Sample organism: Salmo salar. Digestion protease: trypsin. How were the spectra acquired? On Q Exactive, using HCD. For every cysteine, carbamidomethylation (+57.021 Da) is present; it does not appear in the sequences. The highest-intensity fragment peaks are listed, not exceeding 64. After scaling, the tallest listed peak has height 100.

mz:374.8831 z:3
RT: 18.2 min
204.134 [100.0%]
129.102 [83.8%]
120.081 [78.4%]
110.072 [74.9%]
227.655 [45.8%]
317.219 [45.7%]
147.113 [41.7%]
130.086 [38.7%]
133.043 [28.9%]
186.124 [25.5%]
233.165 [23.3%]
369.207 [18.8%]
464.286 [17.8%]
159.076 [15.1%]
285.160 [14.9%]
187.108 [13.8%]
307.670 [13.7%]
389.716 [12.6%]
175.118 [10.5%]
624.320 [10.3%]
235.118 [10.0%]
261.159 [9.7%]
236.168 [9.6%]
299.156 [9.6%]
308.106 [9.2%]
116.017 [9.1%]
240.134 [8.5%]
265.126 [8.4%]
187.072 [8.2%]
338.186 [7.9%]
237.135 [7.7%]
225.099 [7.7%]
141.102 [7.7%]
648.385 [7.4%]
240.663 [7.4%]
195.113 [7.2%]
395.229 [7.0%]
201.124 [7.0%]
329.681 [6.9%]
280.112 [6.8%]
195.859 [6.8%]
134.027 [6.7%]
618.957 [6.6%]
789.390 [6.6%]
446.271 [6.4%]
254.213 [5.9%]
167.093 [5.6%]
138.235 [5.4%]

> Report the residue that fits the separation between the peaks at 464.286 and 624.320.
The residue mass of cysteine (C) with carbamidomethylation is 160.031, which matches the gap of 160.034.

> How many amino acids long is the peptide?
The peptide is 9 residues long.

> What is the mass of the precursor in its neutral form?
1121.627 Da, found by subtracting 1.00728 from the m/z and multiplying the difference by 3.

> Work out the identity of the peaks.
120.081 imm. F
129.102 b2²⁺
130.086 y1-NH3
133.043 imm. C(cam)
147.113 y1
186.124 y2-H2O
187.108 y2-NH3
204.134 y2
233.165 int FL-CO
261.159 int FL
280.112 int CF-CO
308.106 int CF
317.219 y3
369.207 y6²⁺
464.286 y4
624.320 y5
789.390 b6-NH3

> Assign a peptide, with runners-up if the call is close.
{"KKEICFLGK": "99%"}